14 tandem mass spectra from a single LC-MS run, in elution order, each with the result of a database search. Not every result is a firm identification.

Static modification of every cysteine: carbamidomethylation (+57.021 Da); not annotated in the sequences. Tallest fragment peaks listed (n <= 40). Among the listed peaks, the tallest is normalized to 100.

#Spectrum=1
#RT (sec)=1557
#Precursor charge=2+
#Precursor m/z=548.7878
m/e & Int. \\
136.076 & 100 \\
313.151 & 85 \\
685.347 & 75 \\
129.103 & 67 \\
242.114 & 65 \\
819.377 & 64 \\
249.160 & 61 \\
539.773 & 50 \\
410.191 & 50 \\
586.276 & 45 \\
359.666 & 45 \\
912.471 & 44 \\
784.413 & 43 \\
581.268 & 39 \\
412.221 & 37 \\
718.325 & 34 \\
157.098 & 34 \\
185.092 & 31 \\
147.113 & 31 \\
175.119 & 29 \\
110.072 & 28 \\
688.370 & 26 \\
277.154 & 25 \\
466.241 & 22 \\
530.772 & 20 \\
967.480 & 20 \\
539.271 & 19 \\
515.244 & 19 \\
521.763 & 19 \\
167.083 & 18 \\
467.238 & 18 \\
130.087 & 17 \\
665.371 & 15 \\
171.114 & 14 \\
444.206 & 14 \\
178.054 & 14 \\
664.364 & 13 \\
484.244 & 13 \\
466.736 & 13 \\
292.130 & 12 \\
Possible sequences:
- [Acetyl]-AAGAVVAACHK, high, 85%
Modifications: acetylation on the N-terminus
Error: +10.5 ppm
Protein: Methionine aminopeptidase (map, A0ABT6TCK9)
Stretches of unproven order: A1-A2, C9-H10
Ions assigned: 313.151: b4, 685.347: y6, 129.103: y1-H2O, 242.114: b3, 539.773: precursor-H2O(2+), 586.276: y5, 912.471: y9, 784.413: y7, 412.221: b5, 157.098: a2, 185.092: b2, 147.113: y1, 110.072: immonium H, 515.244: y4, 167.083: b2-H2O, 130.087: y1-NH3, 171.114: int. AV, 444.206: y3

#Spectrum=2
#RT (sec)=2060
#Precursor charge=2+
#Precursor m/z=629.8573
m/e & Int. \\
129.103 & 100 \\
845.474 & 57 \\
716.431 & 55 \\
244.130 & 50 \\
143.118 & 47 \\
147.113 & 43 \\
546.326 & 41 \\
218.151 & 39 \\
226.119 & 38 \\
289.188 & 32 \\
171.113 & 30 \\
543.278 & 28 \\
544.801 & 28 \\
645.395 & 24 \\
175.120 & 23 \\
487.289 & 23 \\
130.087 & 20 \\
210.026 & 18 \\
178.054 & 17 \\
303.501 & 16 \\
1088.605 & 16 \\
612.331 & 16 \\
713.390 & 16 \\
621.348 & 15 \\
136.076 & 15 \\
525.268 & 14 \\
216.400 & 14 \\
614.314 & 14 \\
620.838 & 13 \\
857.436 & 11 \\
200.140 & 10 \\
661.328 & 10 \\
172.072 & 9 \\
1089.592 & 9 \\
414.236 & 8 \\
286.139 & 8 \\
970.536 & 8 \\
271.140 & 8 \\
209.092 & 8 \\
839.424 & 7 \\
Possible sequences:
- VAKDEAD[Methyl]AVKAK, low, 60%
- VAKDEADAVK[Methyl]AK, very low, 15%
- VADKEADAVK[Methyl]AK, very low, 10%
Ions assigned under the best match: 129.103: y1-H2O, 845.474: y8, 716.431: y7, 244.130: int. KD, 143.118: a2, 147.113: y1, 218.151: y2, 171.113: b2, 543.278: b5, 544.801: y10(2+), 645.395: y6, 130.087: y1-NH3, 1088.605: y10, 621.348: precursor-NH3(2+), 525.268: b5-H2O, 614.314: b6, 200.140: y2-H2O, 414.236: b4

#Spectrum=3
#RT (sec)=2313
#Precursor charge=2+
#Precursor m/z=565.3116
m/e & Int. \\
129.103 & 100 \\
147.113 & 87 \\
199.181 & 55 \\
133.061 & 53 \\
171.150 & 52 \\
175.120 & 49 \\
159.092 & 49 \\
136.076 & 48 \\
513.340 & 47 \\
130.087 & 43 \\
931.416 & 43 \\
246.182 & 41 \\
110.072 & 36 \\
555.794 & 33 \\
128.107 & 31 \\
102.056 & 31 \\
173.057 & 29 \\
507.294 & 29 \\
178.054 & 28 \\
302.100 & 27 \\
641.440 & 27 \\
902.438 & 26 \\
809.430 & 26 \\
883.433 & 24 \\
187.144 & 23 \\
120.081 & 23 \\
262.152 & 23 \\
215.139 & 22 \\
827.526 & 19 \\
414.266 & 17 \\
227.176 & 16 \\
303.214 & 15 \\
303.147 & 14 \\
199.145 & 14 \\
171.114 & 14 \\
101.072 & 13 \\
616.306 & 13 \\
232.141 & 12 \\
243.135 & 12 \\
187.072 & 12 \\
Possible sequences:
- DGEWKGPIVK as its M+1 isotope, very high, 99%
Modifications: none
Protein: Aspartate--tRNA ligase (aspS, A0ABT6TDL2)
Stretches of unproven order: G6-I8
Ions assigned: 129.103: y1-H2O, 147.113: y1, 159.092: immonium W, 513.340: y5, 130.087: y1-NH3, 246.182: y2, 555.794: precursor-H2O(2+), 102.056: immonium E, 173.057: b2, 507.294: y9(2+), 302.100: b3, 641.440: y6, 883.433: b8, 827.526: y7, 414.266: y7(2+)

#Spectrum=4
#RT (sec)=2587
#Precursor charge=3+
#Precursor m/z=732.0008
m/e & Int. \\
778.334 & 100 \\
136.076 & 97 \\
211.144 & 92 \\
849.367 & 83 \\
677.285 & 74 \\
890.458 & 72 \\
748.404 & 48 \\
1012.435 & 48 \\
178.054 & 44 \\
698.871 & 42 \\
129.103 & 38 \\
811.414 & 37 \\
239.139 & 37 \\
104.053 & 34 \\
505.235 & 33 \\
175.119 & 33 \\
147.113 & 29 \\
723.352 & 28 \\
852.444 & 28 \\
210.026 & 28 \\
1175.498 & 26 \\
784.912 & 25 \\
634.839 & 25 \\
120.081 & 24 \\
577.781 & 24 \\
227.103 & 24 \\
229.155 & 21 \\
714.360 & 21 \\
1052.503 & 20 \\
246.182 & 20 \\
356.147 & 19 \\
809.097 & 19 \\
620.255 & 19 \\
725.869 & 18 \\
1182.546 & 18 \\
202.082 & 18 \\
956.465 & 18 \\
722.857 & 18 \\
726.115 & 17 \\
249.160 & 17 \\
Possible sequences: unassigned

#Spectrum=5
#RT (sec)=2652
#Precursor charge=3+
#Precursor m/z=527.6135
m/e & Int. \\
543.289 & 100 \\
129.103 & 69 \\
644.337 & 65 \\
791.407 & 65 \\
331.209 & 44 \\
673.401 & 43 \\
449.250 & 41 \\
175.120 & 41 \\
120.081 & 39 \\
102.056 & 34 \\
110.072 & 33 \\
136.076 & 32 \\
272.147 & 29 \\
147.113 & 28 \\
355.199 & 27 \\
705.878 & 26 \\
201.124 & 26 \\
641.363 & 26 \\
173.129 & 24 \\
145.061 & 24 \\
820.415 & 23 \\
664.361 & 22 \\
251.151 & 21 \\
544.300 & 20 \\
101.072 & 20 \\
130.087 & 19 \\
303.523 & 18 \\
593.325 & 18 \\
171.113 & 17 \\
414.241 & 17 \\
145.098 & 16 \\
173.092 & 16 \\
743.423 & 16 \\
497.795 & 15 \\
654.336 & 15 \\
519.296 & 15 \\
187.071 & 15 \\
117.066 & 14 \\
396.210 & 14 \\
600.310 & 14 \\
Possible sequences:
- SGKGVNFVPDRFEK as its M+1 isotope, moderate, 70%
Ions assigned: 543.289: b6, 129.103: y1-H2O, 644.337: b12-NH3(2+), 791.407: y6, 120.081: immonium F, 102.056: immonium E, 272.147: b6(2+), 147.113: y1, 145.061: b2, 130.087: y1-NH3, 654.336: y11(2+), 117.066: a2, 396.210: y6(2+)

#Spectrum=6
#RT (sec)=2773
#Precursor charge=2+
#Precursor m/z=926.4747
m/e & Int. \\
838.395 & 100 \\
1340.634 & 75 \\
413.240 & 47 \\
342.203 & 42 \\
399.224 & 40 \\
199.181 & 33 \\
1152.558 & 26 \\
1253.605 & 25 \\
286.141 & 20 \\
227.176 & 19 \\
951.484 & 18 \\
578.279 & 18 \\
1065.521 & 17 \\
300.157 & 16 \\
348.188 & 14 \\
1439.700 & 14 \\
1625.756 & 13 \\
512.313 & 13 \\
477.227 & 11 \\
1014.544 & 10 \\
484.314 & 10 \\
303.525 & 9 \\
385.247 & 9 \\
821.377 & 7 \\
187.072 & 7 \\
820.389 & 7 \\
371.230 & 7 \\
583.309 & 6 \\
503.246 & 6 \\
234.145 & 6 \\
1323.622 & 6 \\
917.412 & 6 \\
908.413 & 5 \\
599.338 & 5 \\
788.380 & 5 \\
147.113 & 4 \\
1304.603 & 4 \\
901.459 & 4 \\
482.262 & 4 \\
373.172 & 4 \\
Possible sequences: unknown

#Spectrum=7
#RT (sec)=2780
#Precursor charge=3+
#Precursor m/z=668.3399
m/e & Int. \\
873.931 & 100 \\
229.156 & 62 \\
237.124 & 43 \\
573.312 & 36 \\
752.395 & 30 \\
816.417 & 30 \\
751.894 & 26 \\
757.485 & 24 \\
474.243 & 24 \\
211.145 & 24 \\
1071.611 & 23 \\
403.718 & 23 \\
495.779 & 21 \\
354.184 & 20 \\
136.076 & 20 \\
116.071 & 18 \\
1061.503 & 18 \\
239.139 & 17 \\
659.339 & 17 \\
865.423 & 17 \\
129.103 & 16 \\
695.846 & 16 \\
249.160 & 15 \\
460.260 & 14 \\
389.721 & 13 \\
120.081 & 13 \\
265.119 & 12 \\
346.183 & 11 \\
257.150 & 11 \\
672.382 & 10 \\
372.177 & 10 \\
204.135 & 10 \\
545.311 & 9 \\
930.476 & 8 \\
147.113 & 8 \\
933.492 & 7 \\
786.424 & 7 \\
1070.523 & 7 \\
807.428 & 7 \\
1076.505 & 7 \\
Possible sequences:
- [Acetyl]-TLDEGQRVEFNVVQGNR, high, 85%
Modifications: acetylation on the N-terminus
Error: +5.5 ppm
Protein: Cold-shock protein (KB449_26725, A0ABT6TNZ9)
Stretches of unproven order: G5-E9, G15-R17
Ions assigned: 873.931: y15(2+), 229.156: a2, 573.312: y5, 752.395: y13(2+) iso1, 816.417: y14(2+), 751.894: y13(2+), 474.243: y4, 116.071: a1, 239.139: b2-H2O, 865.423: y15-NH3(2+), 460.260: int. FNVV, 120.081: immonium F, 346.183: y3, 257.150: b2, 672.382: y6, 372.177: b3, 930.476: y16(2+), 933.492: y8, 786.424: y7, 1070.523: b9

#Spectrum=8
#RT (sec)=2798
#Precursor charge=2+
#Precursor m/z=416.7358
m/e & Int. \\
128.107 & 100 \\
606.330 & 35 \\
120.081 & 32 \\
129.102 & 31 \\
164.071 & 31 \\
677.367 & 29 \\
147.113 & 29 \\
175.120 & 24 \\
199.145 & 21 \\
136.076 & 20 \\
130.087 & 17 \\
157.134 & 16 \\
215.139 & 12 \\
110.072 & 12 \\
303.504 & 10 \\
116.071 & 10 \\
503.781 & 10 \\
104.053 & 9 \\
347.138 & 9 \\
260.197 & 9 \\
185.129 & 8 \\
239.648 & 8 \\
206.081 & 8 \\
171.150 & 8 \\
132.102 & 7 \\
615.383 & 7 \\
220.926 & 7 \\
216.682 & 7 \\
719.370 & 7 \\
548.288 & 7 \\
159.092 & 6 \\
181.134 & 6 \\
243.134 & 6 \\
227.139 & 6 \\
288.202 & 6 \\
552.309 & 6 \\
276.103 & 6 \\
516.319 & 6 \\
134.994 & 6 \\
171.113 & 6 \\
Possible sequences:
- [Acetyl]-IAGSMALK, high, 85%
Modifications: acetylation on the N-terminus
Error: +5.5 ppm
Stretches of unproven order: G3-A6
Ions assigned: 128.107: a1, 606.330: y6, 129.102: y1-H2O, 677.367: y7, 147.113: y1, 199.145: a2, 130.087: y1-NH3, 157.134: int. AL-CO, 104.053: immonium M, 347.138: int. AGSM, 260.197: y2, 185.129: int. AL, 227.139: b2, 276.103: int. GSM

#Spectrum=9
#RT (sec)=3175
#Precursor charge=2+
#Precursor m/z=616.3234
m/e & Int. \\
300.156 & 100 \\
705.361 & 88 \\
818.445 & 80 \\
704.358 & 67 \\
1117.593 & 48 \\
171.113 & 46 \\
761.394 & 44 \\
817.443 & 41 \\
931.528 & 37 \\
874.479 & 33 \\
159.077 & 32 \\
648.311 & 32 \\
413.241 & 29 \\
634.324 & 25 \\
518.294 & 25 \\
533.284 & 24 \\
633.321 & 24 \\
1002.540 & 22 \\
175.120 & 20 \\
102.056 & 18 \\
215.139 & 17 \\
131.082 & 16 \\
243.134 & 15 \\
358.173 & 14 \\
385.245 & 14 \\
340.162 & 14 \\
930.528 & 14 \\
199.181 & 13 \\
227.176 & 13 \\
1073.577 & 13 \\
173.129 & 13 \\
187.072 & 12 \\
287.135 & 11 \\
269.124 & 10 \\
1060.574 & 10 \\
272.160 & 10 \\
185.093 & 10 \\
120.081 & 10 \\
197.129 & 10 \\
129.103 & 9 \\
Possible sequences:
- SAAGALLN[Deamidated]GFGPR, very high, 99%
Modifications: deamidation on N8
Error: -2.8 ppm
Protein: D-3-phosphoglycerate dehydrogenase (serA, A0ABT6TF53)
Stretches of unproven order: S1-A2, G9-P12
Ions assigned: 761.394: y7, 874.479: y8, 159.077: b2, 648.311: y6, 413.241: int. ALLN[Deamidated], 533.284: y5, 1002.540: y10, 175.120: y1, 131.082: a2, 358.173: b5, 340.162: b5-H2O, 1073.577: y11, 287.135: b4, 269.124: b4-H2O, 120.081: immonium F

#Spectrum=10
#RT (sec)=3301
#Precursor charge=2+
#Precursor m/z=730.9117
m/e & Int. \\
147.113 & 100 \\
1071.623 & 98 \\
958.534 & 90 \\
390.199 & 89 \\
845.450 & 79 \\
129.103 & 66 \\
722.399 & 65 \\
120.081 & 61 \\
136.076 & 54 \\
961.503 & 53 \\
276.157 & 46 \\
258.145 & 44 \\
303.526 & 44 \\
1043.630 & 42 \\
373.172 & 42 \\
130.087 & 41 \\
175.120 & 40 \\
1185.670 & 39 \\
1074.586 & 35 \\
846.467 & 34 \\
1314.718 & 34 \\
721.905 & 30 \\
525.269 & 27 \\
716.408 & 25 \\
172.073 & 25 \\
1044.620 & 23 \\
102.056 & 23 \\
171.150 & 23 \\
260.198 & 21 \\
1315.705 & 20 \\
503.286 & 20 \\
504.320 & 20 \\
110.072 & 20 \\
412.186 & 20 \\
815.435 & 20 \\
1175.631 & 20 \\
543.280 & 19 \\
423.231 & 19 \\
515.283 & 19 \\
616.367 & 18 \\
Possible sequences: unidentified

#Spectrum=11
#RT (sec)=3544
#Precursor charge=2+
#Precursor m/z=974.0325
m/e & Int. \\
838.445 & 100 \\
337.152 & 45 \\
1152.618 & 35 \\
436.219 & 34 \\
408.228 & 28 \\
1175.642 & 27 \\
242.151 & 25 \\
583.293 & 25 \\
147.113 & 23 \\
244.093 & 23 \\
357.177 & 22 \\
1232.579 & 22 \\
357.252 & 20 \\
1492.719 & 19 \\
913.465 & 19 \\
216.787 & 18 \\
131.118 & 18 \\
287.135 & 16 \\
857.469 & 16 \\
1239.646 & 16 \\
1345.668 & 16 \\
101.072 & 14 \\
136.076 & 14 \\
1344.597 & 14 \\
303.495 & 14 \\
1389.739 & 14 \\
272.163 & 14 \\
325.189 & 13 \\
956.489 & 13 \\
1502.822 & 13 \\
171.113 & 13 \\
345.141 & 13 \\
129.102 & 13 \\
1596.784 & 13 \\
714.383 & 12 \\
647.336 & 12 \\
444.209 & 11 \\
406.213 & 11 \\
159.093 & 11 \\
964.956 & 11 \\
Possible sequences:
- AGDTVIDVGTGSGILAIGAMK as its M+1 isotope, high, 90%
Modifications: none
Protein: Ribosomal protein L11 methyltransferase (prmA, A0ABT6TIH8)
Stretches of unproven order: A1-D3, D7-V8, G9-I17, G18-M20
Ions assigned: 1175.642: y13, 147.113: y1, 244.093: b3, 101.072: a2, 1389.739: y15, 1502.822: y16, 345.141: b4, 129.102: y1-H2O, 444.209: b5, 406.213: y4

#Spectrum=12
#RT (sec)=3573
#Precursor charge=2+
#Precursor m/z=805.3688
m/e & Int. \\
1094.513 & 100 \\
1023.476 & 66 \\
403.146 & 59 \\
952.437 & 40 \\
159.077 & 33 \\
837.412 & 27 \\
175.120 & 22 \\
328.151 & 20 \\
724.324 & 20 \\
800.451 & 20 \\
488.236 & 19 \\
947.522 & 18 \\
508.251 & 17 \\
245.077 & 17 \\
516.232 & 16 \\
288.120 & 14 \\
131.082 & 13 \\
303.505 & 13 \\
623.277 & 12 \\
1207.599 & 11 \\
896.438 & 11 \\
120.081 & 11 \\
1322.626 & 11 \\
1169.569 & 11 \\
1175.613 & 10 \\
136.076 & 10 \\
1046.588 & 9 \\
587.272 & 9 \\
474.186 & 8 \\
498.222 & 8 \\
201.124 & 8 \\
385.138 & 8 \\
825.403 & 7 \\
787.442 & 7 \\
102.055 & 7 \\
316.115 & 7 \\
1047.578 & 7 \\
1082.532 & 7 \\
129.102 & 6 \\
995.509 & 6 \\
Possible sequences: no reliable match

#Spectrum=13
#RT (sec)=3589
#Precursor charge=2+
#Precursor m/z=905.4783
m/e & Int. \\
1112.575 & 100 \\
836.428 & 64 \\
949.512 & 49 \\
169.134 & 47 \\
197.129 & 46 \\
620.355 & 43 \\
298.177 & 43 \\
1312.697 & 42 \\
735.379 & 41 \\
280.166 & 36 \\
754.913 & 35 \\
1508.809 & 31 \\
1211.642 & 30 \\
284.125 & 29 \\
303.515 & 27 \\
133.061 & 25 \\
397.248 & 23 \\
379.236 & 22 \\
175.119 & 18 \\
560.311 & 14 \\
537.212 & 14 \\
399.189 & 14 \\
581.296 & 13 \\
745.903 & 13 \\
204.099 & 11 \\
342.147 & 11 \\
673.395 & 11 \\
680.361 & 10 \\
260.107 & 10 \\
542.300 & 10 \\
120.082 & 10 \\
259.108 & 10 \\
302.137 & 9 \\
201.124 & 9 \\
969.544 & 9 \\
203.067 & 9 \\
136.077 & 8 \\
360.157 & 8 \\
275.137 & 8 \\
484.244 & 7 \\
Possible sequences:
- DSVPVTVYLTN[Deamidated]GFQIR, very high, 99%
Modifications: deamidation on N11
Error: +6.2 ppm
Protein: RNA-binding protein Hfq (hfq, A0ABT6TFJ4)
Stretches of unproven order: D1-S2, G12-I15
Ions assigned: 1112.575: y9, 836.428: y7, 949.512: y8, 169.134: int. VP-CO, 197.129: int. VP, 620.355: y5, 298.177: int. PVT, 1312.697: y11, 735.379: y6, 280.166: int. PVT-H2O, 754.913: y13(2+), 1508.809: y13, 1211.642: y10, 284.125: b3-H2O, 397.248: int. VPVT, 175.119: y1, 560.311: int. PVTVY, 399.189: b4, 581.296: b6-H2O, 745.903: y13-H2O(2+), 673.395: int. PVTVYL, 680.361: b7-H2O, 120.082: immonium F, 302.137: b3, 201.124: int. VT, 203.067: b2, 136.077: immonium Y

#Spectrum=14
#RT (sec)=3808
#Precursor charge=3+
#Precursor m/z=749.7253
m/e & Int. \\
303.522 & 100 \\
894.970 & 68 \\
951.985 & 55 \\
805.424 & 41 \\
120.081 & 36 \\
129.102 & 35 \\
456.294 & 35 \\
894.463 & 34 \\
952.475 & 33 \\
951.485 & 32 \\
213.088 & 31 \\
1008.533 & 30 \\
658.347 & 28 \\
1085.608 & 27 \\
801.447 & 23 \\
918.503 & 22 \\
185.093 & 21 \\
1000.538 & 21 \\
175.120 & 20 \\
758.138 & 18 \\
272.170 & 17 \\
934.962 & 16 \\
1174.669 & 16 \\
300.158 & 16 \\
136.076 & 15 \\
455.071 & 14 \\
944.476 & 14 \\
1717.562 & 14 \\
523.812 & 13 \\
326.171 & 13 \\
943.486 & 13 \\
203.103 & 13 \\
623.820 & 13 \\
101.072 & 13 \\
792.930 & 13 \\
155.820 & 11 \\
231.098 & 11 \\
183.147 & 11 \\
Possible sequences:
- ETLN[Deamidated]GEQDAIQKLFSDLAPR as its M+1 isotope, low, 60%
- ETLNGEQDAIQKLFSDLAPR as its M+2 isotope, very low, 25%
A deamidated peptide is hard to tell from a heavier isotope of the unmodified one.
Ions assigned under the best match: 894.970: y16(2+) iso1, 951.985: y17(2+), 805.424: y7, 120.081: immonium F, 456.294: y4, 894.463: y16(2+), 952.475: b17(2+), 213.088: b2-H2O, 1008.533: y18(2+), 658.347: y6, 801.447: y14(2+), 918.503: y8, 175.120: y1, 272.170: y2, 1174.669: y10, 300.158: int. DAI, 523.812: y9(2+), 326.171: b3-H2O, 943.486: y17-NH3(2+), 203.103: a2, 101.072: immonium Q, 792.930: y14-NH3(2+), 231.098: b2

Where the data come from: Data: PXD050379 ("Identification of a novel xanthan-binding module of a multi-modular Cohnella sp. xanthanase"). Taxonomy: Cohnella sp. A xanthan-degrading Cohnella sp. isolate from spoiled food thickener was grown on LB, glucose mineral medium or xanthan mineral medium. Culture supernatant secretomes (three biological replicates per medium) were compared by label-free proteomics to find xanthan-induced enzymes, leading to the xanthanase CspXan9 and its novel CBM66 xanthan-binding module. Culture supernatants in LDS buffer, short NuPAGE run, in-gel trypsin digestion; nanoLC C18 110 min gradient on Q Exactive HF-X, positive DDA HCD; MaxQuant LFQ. The sample: strain: 56 VKM B-36720; genome: JAZDQE000000000; material: culture supernatant (secretome); extract: in-gel tryptic digest. Proteins were digested with trypsin. Acquired with HCD fragmentation.